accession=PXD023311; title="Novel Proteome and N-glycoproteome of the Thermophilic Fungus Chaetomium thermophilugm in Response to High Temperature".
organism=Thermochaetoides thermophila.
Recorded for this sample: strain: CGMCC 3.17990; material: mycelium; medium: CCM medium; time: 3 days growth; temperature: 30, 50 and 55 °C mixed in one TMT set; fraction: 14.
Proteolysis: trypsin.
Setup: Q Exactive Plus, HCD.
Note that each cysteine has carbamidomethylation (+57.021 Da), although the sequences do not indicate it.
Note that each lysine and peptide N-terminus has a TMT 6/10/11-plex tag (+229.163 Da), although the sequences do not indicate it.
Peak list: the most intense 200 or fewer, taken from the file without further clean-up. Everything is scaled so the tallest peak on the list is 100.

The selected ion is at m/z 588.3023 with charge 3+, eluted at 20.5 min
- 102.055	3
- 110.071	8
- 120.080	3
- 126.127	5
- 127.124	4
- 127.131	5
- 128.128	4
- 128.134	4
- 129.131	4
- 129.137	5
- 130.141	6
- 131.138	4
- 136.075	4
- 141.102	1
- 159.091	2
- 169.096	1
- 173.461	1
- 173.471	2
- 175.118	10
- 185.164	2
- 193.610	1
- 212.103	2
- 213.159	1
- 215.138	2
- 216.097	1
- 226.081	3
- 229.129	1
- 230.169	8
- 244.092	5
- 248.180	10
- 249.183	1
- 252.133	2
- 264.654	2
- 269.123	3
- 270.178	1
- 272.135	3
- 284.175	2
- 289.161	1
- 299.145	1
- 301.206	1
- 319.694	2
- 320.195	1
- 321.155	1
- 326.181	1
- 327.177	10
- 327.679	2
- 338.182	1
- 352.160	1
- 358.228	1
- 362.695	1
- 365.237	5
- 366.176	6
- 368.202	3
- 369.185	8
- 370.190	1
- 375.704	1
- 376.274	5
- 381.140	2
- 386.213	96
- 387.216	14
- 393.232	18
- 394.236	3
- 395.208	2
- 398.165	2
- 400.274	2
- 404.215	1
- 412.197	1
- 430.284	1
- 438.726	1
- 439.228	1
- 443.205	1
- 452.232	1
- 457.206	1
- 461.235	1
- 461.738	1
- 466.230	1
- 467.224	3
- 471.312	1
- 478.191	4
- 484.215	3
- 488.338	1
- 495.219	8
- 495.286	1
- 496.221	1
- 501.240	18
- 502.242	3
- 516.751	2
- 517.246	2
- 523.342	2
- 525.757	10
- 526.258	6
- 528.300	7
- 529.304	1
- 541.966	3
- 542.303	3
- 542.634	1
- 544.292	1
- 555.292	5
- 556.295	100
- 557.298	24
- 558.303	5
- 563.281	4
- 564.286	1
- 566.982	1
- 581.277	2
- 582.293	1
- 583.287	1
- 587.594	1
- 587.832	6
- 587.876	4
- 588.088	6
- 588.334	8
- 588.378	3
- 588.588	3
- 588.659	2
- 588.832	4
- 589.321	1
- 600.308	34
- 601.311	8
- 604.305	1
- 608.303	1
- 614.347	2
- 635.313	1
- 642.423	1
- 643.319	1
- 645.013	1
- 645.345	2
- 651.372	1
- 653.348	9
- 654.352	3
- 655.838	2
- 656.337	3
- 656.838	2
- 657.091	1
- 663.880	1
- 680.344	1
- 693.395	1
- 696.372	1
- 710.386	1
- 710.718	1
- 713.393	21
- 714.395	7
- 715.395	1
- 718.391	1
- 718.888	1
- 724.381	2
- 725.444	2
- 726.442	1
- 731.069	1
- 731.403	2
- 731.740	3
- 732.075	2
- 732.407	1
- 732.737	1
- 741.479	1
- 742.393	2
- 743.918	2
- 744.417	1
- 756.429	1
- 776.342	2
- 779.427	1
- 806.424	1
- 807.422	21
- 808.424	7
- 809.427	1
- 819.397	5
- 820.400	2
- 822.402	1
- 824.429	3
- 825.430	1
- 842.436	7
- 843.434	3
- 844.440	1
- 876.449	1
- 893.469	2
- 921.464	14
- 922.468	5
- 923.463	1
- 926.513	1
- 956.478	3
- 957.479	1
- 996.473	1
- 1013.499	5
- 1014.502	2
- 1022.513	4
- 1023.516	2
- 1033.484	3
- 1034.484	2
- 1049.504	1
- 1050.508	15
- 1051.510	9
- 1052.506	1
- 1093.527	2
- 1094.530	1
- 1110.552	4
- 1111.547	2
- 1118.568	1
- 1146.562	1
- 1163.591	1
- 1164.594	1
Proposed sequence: YYPPGNELVDPNR
Probability: 0.99
Explained intensity: 73% | Backbone bonds with an ion: 12 of 12 | Protein match: WSC domain-containing protein (CTHT_0037010, G0S7P0) | Taxon: Chaetomium thermophilum | Observed mass: 1761.885 Da | Stretches of unproven order: none
Annotation: 556.295 b2, 386.213 y3, 600.308 y5, 557.298 b2 M+1, 807.422 b5, 713.393 y6, 501.240 y4, 393.232 b1, 1050.508 b7, 387.216 y3 M+1, 921.464 b6, 175.118 y1, 1051.510 b7 M+1, 653.348 b3, 495.219 internal PPGNE, 230.169 cleaved tag, 369.185 y3-NH3, 601.311 y5 M+1, 808.424 b5 M+1, 528.300 a2, 842.436 y7, 714.395 y6 M+1, 366.176 internal PPGN, 130.141 reporter, 922.468 b6 M+1, 1013.499 y9, 127.131 reporter, 129.137 reporter, 558.303 b2 M+2, 126.127 reporter, 244.092 internal NE, 365.237 a1, 128.128 reporter, 129.131 reporter, 131.138 reporter, 127.124 reporter, 128.134 reporter, 136.075 immonium Y, 1110.552 y10, 1022.513 a7, 956.478 y8, 1033.484 b7-NH3, 502.242 y4 M+1, 394.236 b1 M+1, 102.055 immonium E, 269.123 internal PGN, 824.429 y7-H2O, 226.081 internal NE-H2O, 272.135 y2-NH3, 484.215 y4-NH3, 368.202 y3-H2O, 654.352 b3 M+1, 843.434 y7 M+1, 1111.547 y10 M+1, 398.165 internal PGNE, 1014.502 y9 M+1, 1093.527 y10-NH3, 212.103 internal PN, 893.469 a6, 185.164 internal LV-CO, 1034.484 b7-NH3 M+1, 252.133 internal PPG, 1023.516 a7 M+1, 529.304 a2 M+1, 496.221 internal PPGNE M+1, 583.287 y5-NH3, 1052.506 b7 M+2, 1146.562 b8-NH3, 370.190 y3-NH3 M+1, 1163.591 b8, 715.395 y6 M+2, 289.161 y2, 996.473 y9-NH3, 779.427 a5, 923.463 b6 M+2, 825.430 y7-H2O M+1, 604.305 y11²⁺, 193.610 y3²⁺, 957.479 y8 M+1, 213.159 internal LV, 582.293 p-H2O³⁺, 216.097 internal NE-CO, 809.427 b5 M+2, 1094.530 y10-NH3 M+1, 1164.594 b8 M+1, 844.440 y7 M+2, 608.303 internal PPGNEL, 696.372 y6-NH3